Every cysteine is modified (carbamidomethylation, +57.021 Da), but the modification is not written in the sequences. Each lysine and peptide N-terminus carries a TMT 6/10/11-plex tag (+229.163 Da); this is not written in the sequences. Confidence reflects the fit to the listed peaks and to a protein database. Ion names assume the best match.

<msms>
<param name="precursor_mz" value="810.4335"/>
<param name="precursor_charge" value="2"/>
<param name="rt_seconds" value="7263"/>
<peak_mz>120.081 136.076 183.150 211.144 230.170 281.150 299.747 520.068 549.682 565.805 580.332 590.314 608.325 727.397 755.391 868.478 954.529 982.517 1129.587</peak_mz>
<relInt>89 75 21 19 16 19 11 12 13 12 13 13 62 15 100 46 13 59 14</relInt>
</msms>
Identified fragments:
281.150 y2
608.325 b3
755.391 b4
868.478 b5
982.517 b6
1129.587 b7
590.314 b3-18
580.332 a3
727.397 a4
954.529 a6
183.150 int(PI-28)
211.144 int(PI)
120.081 imm. F
136.076 imm. Y
230.170 whole tag
Leading candidate: YSQFINFPIYV (near certain, 99%)
PTMs: only the fixed ones
Chemical formula: C78[13C]4H115N14[15N]O19
Monoisotopic mass: 1618.8598 Da
Share of listed intensity explained: 92%
Bonds covered: 6 of 10
Source protein: Endoplasmin (hsp90b1, Q7T3L3)
Residues: 271-281
Cleavage: one end was not made by the enzyme
Residues whose order the peaks leave open: Y1-Q3, P8-I9, Y10-V11

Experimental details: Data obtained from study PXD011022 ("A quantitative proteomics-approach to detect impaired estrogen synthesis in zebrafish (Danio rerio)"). This one is from Danio rerio. Conditions of this sample: material: liver; time: 21 days exposure. The digest was prepared with trypsin. For these measurements the instrument was Q Exactive.